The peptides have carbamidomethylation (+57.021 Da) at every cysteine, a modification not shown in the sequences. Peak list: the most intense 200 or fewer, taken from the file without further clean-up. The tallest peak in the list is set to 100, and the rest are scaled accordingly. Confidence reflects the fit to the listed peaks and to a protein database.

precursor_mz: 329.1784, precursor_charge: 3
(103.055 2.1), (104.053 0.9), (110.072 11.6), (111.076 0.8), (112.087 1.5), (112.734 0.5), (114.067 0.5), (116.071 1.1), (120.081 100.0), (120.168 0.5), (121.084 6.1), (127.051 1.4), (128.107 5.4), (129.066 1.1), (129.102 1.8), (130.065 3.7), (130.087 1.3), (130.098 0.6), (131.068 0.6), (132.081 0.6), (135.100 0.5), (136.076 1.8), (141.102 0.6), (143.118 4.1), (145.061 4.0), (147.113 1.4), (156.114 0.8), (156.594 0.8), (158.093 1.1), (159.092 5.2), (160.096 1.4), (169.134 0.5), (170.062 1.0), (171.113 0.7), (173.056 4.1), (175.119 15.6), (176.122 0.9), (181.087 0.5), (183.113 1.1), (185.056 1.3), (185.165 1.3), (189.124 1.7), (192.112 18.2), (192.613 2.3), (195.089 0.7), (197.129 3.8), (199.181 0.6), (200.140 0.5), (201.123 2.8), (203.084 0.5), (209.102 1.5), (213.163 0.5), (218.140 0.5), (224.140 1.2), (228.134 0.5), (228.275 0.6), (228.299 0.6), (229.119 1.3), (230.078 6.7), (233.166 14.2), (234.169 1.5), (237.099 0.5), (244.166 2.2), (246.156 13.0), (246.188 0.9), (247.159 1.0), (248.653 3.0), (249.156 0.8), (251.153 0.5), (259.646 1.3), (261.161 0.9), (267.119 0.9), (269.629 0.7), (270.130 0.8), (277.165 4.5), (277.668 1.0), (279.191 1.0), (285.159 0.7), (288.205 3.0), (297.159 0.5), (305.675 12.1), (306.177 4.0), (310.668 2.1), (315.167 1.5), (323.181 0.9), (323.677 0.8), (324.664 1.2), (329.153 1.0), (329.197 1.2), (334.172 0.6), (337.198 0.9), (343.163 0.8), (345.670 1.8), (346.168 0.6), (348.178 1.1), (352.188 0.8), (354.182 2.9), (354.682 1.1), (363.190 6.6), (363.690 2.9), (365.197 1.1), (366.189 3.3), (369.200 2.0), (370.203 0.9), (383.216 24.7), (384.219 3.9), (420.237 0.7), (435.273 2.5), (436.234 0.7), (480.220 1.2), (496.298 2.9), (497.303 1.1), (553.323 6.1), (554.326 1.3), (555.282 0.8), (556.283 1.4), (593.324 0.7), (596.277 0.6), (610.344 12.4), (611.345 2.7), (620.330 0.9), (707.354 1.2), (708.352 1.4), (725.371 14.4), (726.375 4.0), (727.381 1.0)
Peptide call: FIDGGIHAR
Reliability: confident, 99%
Modifications: none
Matched intensity: 79%
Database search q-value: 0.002
Measured neutral mass: 984.513 Da
Peak identities: y1 = 175.119 | y2 = 246.156 | y3 = 383.216 | y3++ = 192.112 | y4 = 496.298 | y4++ = 248.653 | y5 = 553.323 | y5++ = 277.165 | y6 = 610.344 | y6++ = 305.675 | y7 = 725.371 | y7++ = 363.190 | b2 = 261.161 | y1-NH3 = 158.093 | y3-NH3 = 366.189 | y6-NH3++ = 297.159 | y7-H2O = 707.354 | y7-H2O++ = 354.182 | a2 = 233.166 | int. GI-CO = 143.118 | int. DG-CO = 145.061 | int. GI = 171.113 | int. DG = 173.056 | int. ID-CO = 201.123 | int. HA = 209.102 | int. GGI = 228.134 | int. ID = 229.119 | int. DGG = 230.078 | int. IH = 251.153 | int. IDGG = 343.163 | int. GGIH = 365.197 | Imm-H = 110.072 | Imm-R-NH3 = 112.087 | Imm-F = 120.081 | Imm-H 13C = 111.076 | Imm-F 13C = 121.084 | y1 13C = 176.122 | y3++ 13C = 192.613 | a2 13C = 234.169 | y2 13C = 247.159 | y4++ 13C = 249.156 | y5++ 13C = 277.668 | y6++ 13C = 306.177 | y7-H2O++ 13C = 354.682 | y7++ 13C = 363.690 | y3 13C = 384.219 | y4 13C = 497.303 | y5 13C = 554.326 | y6 13C = 611.345 | y7 13C = 726.375 | y7 13C2 = 727.381

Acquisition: This sample is of Bombyx mori origin. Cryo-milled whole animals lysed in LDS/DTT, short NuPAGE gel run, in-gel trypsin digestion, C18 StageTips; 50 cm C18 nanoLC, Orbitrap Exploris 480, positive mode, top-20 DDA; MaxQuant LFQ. Conditions of this sample: material: whole animal; time: pupa, day 3 post-pupation; stage: pupa. Proteins were digested with trypsin. Spectra were recorded on Orbitrap Exploris 480 using HCD fragmentation.